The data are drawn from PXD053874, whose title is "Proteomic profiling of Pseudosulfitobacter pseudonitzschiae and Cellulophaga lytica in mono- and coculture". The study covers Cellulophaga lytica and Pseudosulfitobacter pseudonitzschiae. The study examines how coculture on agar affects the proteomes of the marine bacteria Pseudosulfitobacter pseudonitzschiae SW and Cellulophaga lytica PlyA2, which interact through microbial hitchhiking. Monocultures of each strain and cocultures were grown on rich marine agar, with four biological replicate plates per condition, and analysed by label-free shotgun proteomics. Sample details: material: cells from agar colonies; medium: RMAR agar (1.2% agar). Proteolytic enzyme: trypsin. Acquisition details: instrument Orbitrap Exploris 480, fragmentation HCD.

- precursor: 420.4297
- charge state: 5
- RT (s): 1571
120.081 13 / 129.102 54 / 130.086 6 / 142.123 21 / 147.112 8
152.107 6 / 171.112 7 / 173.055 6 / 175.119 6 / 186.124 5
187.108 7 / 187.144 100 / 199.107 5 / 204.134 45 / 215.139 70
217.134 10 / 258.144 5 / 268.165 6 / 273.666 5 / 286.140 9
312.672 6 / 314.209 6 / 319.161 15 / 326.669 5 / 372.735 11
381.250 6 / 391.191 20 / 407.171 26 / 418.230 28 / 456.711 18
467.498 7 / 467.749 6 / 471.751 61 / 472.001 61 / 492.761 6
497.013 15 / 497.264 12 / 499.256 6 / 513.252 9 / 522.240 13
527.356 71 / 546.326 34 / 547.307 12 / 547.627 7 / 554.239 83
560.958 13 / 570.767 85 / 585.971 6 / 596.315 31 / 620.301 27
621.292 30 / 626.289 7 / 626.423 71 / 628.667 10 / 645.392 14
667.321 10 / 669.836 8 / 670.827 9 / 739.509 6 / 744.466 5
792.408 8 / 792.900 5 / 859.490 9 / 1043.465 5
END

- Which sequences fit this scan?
  ITPFNRHEMLDVVKVDGK
ID confidence: 0.99
Alternatives: none

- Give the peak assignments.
  a2 = 187.14; b2 = 215.14; y1-H2O = 129.10; y2 = 204.13; y5 = 546.33; y15+++ = 596.32; y4 = 418.23; y3 = 319.16; y6 = 645.39; F immonium = 120.08; y7++ = 372.74; y16+++ = 628.67; y8 = 859.49; y1 = 147.11; y2-NH3 = 187.11; y1-NH3 = 130.09; y2-H2O = 186.12; y5++ = 273.67; y7 = 744.47
Probably mixed in: TLVPAVIK, 2+, precursor 420.78. Ions: b3 = 314.21; y5 = 527.36; y6 = 626.42; y7 = 739.51